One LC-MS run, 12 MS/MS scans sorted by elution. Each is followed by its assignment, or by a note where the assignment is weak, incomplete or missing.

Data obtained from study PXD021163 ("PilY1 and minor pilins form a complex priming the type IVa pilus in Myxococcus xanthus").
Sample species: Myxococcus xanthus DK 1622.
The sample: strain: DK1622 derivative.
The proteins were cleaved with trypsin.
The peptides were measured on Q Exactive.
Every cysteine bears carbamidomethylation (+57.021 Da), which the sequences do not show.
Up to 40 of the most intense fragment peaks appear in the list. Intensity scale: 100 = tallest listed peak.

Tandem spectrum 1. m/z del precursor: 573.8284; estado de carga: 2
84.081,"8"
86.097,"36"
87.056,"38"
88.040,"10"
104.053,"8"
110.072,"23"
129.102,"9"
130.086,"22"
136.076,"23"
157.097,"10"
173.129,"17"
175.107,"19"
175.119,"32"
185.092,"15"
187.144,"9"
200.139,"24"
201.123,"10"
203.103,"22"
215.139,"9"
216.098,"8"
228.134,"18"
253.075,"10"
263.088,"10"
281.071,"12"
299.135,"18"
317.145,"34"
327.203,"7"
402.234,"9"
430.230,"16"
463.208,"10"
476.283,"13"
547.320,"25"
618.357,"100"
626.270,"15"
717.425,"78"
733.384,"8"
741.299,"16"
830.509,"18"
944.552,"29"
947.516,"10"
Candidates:
1. TTNLVAASITR (confidence 99%)
Calculated monoisotopic mass: 1145.6404 Da
Share of listed intensity explained: 75%
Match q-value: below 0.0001
Observed mass: 1145.642 Da
Stretches of unproven order: S8-T10
Peak assignments:
175.119 → y1
476.283 → y4
547.320 → y5
618.357 → y6
717.425 → y7
830.509 → y8
944.552 → y9
203.103 → b2
317.145 → b3
430.230 → b4
185.092 → b2-H2O
299.135 → b3-H2O
175.107 → a2
402.234 → a4
173.129 → internal SI-CO
187.144 → internal IT-CO
200.139 → internal NL-CO
201.123 → internal SI
215.139 → internal IT
216.098 → internal TN
228.134 → internal NL
327.203 → internal NLV
86.097 → L/I immonium
87.056 → N immonium

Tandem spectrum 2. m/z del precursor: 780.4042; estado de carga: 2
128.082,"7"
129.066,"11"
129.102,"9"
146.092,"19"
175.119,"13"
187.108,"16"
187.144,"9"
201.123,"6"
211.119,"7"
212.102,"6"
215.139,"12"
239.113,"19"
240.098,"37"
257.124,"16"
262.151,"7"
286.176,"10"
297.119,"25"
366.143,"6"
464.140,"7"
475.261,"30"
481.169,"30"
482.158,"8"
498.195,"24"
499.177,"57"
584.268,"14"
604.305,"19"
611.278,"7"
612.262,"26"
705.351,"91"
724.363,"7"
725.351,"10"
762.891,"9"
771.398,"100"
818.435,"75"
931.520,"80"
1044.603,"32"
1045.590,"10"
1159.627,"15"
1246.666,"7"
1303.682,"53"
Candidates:
1. QQGSDILITEGGVSR (confidence 99%)
Calculated monoisotopic mass: 1558.7951 Da
Share of listed intensity explained: 83%
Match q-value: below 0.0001
Observed mass: 1558.794 Da
Stretches of unproven order: G11-V13
Peak assignments:
175.119 → y1
262.151 → y2
475.261 → y5
604.305 → y6
705.351 → y7
818.435 → y8
931.520 → y9
1044.603 → y10
1159.627 → y11
1246.666 → y12
1303.682 → y13
257.124 → b2
239.113 → b2-H2O
240.098 → b2-NH3
297.119 → b3-NH3
498.195 → b5-H2O
499.177 → b5-NH3
611.278 → b6-H2O
612.262 → b6-NH3
724.363 → b7-H2O
725.351 → b7-NH3
771.398 → precursor-H2O²⁺
187.108 → internal VS
187.144 → internal IT-CO
215.139 → internal IT

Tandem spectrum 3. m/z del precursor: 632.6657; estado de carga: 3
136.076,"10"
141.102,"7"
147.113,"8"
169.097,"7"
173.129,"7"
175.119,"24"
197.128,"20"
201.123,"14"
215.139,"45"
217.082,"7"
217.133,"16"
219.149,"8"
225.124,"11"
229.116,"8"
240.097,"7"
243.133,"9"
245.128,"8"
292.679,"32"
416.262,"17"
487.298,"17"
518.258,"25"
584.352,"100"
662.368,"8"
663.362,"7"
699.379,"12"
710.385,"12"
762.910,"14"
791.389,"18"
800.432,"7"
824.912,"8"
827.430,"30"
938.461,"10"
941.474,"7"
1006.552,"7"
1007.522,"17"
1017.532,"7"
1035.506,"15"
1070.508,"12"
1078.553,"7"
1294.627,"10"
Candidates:
1. ELESLRPAEATDPAGIAR (confidence 90%)
Calculated monoisotopic mass: 1894.9749 Da
Share of listed intensity explained: 66%
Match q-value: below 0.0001
Observed mass: 1894.975 Da
Stretches of unproven order: E1-L2, S4-A10, G15-A17
Peak assignments:
175.119 → y1
416.262 → y4
487.298 → y5
584.352 → y6
292.679 → y6²⁺
699.379 → y7
800.432 → y8
762.910 → y15²⁺
827.430 → y16²⁺
243.133 → b2
225.124 → b2-H2O
710.385 → b6-H2O
1007.522 → b9-H2O
1078.553 → b10-H2O
1294.627 → b12-H2O
215.139 → a2
141.102 → internal PA-CO
169.097 → internal PA
173.129 → internal SL-CO
201.123 → internal SL
217.082 → internal ES

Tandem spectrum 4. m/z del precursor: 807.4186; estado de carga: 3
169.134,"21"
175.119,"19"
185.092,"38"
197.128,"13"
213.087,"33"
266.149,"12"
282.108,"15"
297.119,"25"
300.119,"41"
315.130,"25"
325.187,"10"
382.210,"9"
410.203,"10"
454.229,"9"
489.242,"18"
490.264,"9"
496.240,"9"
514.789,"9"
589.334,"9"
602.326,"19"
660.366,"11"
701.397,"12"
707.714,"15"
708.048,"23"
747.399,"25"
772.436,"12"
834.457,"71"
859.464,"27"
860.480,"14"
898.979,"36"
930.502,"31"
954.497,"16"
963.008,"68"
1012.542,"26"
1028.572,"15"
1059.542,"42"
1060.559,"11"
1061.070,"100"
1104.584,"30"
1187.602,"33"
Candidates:
1. DPSPVQEPTRPSTPALSAVSVER (confidence 99%)
Calculated monoisotopic mass: 2419.2343 Da
Share of listed intensity explained: 71%
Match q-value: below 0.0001
Observed mass: 2419.234 Da
Stretches of unproven order: D1-P2, P8-T13, P14-A15, S20-E22
Peak assignments:
175.119 → y1
490.264 → y4
589.334 → y5
660.366 → y6
747.399 → y7
860.480 → y8
1028.572 → y10
514.789 → y10²⁺
834.457 → y16²⁺
898.979 → y17²⁺
963.008 → y18²⁺
1012.542 → y19²⁺
1061.070 → y20²⁺
707.714 → y20³⁺
1104.584 → y21²⁺
213.087 → b2
300.119 → b3
496.240 → b5
954.497 → y18-NH3²⁺
282.108 → b3-H2O
185.092 → a2
169.134 → internal PV-CO
197.128 → internal PV
325.187 → internal PVQ
454.229 → internal PVQE
708.048 → y20³⁺ M+1
Likely co-fragmented peptide: EANLQEASAVIAENR (2+), giving b3 315.130, y4 489.242, y5 602.326, y6 701.397, y7 772.436, y8 859.464, y9 930.502, y10 1059.542, y11 1187.602

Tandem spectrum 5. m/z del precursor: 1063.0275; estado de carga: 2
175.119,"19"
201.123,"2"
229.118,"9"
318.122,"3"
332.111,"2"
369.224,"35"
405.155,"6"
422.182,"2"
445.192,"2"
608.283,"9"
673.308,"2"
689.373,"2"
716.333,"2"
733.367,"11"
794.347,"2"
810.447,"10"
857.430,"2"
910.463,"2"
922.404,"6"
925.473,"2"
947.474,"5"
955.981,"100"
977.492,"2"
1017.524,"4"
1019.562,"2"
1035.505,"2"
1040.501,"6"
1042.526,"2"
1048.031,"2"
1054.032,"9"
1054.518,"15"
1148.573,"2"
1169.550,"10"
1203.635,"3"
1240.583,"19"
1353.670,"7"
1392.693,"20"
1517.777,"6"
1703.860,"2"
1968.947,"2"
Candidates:
1. VDFSQRPFLIQGESVSCR (confidence 99%)
Calculated monoisotopic mass: 2124.0422 Da
Share of listed intensity explained: 63%
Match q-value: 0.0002
Observed mass: 2124.040 Da
Stretches of unproven order: V1-D2, F3-R6, P7-F8, G12-E13, S14-V15, S16-C17
Peak assignments:
175.119 → y1
422.182 → y3
608.283 → y5
794.347 → y7
922.404 → y8
1148.573 → y10
1392.693 → y12
955.981 → y16²⁺
733.367 → b6
977.492 → b8
1517.777 → b13
1703.860 → b15
318.122 → y2-NH3
405.155 → y3-NH3
947.474 → y16-NH3²⁺
716.333 → b6-NH3
1054.032 → precursor-H2O²⁺
1054.518 → precursor-NH3²⁺

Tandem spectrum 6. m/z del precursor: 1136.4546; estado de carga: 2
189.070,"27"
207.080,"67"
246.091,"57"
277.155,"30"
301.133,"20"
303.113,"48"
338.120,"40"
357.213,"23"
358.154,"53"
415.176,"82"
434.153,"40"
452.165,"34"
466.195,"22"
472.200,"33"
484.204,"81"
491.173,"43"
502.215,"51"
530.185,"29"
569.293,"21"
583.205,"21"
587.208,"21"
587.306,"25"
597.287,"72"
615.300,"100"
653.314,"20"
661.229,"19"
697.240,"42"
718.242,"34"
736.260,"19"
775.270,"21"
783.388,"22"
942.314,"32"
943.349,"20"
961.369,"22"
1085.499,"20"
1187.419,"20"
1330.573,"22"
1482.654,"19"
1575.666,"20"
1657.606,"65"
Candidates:
1. EEKDLPAGGGMGGMGGMGGMGGMGM (confidence 90%)
Calculated monoisotopic mass: 2270.8921 Da
Share of listed intensity explained: 59%
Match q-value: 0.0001
Observed mass: 2270.895 Da
Stretches of unproven order: E1-D4, P6-A7, G8-M11, G12-M14, G15-M17, G24-M25
Peak assignments:
207.080 → y2
338.120 → y3
452.165 → y5
583.205 → y6
697.240 → y8
1187.419 → y14
1657.606 → y20
502.215 → b4
615.300 → b5
783.388 → b7
1085.499 → b11
1330.573 → b14
1575.666 → b17
189.070 → y2-H2O
484.204 → b4-H2O
597.287 → b5-H2O
587.306 → a5
246.091 → internal GGM
303.113 → internal GGGM
357.213 → internal KDL

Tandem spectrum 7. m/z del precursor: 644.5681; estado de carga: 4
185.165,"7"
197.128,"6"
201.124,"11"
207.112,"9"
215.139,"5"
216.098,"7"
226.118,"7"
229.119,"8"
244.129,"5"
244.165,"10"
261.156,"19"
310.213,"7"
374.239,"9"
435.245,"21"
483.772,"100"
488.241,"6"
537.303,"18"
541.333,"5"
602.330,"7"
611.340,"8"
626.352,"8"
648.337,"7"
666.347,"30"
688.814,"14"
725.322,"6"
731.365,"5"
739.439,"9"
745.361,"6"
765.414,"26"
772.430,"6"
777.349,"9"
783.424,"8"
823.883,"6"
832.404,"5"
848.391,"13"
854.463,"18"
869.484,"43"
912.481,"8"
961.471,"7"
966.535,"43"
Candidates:
1. TNKEHDFKFDGGISSFVEYLNK (confidence 90%)
Calculated monoisotopic mass: 2574.2391 Da
Share of listed intensity explained: 29%
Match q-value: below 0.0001
Observed mass: 2574.243 Da
Stretches of unproven order: T1-N2, K3-D6, F7-G12, N21-K22
Peak assignments:
261.156 → y2
374.239 → y3
537.303 → y4
666.347 → y5
765.414 → y6
912.481 → y7
216.098 → b2
725.322 → b6
688.814 → b12²⁺
745.361 → b13²⁺
244.129 → y2-NH3
648.337 → y5-H2O
823.883 → b15-NH3²⁺
Likely co-fragmented peptide: DLKPTLDALPPAVQEAVR (3+), giving b2 229.119, y5 602.330, y7 772.430, b7 783.424, b8 854.463, y8 869.484, y9 966.535

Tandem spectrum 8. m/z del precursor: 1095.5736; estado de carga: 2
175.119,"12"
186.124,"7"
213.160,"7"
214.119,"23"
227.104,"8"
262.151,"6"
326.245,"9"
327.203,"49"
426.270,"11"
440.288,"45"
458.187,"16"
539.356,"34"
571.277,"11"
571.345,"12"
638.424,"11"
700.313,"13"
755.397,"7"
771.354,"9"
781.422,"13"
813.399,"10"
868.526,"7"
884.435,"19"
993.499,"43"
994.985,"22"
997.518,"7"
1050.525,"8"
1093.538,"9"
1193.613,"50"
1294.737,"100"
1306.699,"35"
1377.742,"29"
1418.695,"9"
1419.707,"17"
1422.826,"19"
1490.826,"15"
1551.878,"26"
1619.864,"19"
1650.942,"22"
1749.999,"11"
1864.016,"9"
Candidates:
1. EDAAAIELALVTPDVATAYTR (confidence 90%)
Calculated monoisotopic mass: 2189.1216 Da
Share of listed intensity explained: 37%
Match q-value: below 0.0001
Observed mass: 2189.133 Da
Stretches of unproven order: E1-A5, V11-T12, P13-D14, V15-T20
Peak assignments:
175.119 → y1
781.422 → y7
993.499 → y9
1193.613 → y11
1306.699 → y12
1377.742 → y13
1490.826 → y14
1619.864 → y15
458.187 → b5
571.277 → b6
700.313 → b7
813.399 → b8
884.435 → b9
997.518 → b10
Likely co-fragmented peptide: NVILVVEKPSELPLIAEVAR (2+), giving b2 214.119, b3 327.203, b4 440.288, b5 539.356, b6 638.424, y8 868.526, y12 1294.737, y13 1422.826, y14 1551.878, y15 1650.942

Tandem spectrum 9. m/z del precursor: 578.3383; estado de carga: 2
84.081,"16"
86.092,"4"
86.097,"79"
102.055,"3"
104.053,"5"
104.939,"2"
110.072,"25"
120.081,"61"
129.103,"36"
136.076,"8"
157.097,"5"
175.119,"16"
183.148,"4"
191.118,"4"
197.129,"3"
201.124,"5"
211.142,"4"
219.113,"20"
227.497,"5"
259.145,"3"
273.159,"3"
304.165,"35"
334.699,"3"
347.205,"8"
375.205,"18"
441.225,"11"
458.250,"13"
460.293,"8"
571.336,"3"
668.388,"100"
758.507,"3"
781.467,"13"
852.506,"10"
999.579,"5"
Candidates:
1. GVFALPLPWR (confidence 99%)
Calculated monoisotopic mass: 1154.6600 Da
Share of listed intensity explained: 83%
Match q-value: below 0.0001
Observed mass: 1154.662 Da
Stretches of unproven order: G1-V2, P8-W9
Peak assignments:
175.119 → y1
458.250 → y3
571.336 → y4
668.388 → y5
334.699 → y5²⁺
781.467 → y6
852.506 → y7
999.579 → y8
157.097 → b2
304.165 → b3
375.205 → b4
441.225 → y3-NH3
129.103 → a2
347.205 → a4
183.148 → internal LP-CO
191.118 → internal FA-CO
211.142 → internal LP
219.113 → internal FA
86.097 → L/I immonium
120.081 → F immonium

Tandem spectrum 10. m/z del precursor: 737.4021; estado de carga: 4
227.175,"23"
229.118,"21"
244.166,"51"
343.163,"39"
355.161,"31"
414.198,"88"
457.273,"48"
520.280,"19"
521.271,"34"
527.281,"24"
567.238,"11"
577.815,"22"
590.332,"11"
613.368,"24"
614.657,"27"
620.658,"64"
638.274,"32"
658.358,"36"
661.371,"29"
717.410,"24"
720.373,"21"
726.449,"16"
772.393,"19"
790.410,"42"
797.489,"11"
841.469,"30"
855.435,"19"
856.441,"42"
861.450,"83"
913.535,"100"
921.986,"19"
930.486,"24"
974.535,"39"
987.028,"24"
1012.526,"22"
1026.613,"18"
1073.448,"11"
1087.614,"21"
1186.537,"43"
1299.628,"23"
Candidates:
1. KYDEVLGVHLIGPHATELLAEACVALK (confidence 90%)
Calculated monoisotopic mass: 2945.5685 Da
Share of listed intensity explained: 38%
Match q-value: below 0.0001
Observed mass: 2945.579 Da
Stretches of unproven order: K1-H9, I11-H14, A15-E17, C23-K27
Peak assignments:
590.332 → y5
661.371 → y6
790.410 → y7
861.450 → y8
974.535 → y9
1087.614 → y10
521.271 → b9²⁺
577.815 → b10²⁺
520.280 → b14³⁺
930.486 → b17²⁺
620.658 → b17³⁺
987.028 → b18²⁺
658.358 → b18³⁺
772.393 → y7-H2O
921.986 → b17-NH3²⁺

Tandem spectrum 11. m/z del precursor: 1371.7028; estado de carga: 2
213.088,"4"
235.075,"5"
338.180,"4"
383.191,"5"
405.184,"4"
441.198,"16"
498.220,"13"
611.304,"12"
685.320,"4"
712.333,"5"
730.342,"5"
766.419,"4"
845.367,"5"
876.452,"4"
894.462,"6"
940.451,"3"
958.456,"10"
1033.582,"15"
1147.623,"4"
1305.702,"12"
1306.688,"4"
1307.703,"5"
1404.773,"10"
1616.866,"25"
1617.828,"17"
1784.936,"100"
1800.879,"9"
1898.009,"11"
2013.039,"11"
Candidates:
1. SM(ox)IGPDIDIPAPDVGTNPGIMALLYR (confidence 90%)
Calculated monoisotopic mass: 2741.3768 Da
Share of listed intensity explained: 78%
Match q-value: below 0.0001
Observed mass: 2741.391 Da
Stretches of unproven order: S1-M2, I3-G4, P5-I7, P10-A11, P12-D13, G15-T16, P18-I20, M21-L24, Y25-R26
Peak assignments:
338.180 → y2
766.419 → y6
1033.582 → y9
1147.623 → y10
1305.702 → y12
1404.773 → y13
1616.866 → y15
1784.936 → y17
1898.009 → y18
2013.039 → y19
235.075 → b2
405.184 → b4
730.342 → b7
845.367 → b8
958.456 → b9
712.333 → b7-H2O
940.451 → b9-H2O
213.088 → internal PD
383.191 → internal IGPD
441.198 → internal PDID

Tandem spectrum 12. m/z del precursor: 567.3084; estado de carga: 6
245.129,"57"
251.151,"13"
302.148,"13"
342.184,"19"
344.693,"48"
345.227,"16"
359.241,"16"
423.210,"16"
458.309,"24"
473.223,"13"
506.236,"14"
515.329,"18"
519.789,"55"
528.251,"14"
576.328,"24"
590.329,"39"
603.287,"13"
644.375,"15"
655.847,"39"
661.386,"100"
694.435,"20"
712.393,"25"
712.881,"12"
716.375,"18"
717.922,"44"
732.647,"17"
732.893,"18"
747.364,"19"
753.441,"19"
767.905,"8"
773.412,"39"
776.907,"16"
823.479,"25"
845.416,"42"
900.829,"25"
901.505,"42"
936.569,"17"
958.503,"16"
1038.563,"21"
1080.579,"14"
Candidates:
1. NLPFPMLADIKHELCNALGILHKEEGVALR (confidence 45%)
2. NLPFPMLADLKHELCNALGILHKEEGVALR (confidence 45%)
Leucine and isoleucine cannot be told apart here.
Observed mass: 3397.807 Da
Peak assignments (first sequence):
359.241 → y3
458.309 → y4
515.329 → y5
644.375 → y6
773.412 → y7
901.505 → y8
1038.563 → y9
519.789 → y9²⁺
576.328 → y10²⁺
661.386 → y12²⁺
717.922 → y13²⁺
753.441 → y14²⁺
245.129 → internal PF
251.151 → internal LH
342.184 → internal PML
473.223 → internal PFPM
528.251 → internal PMLAD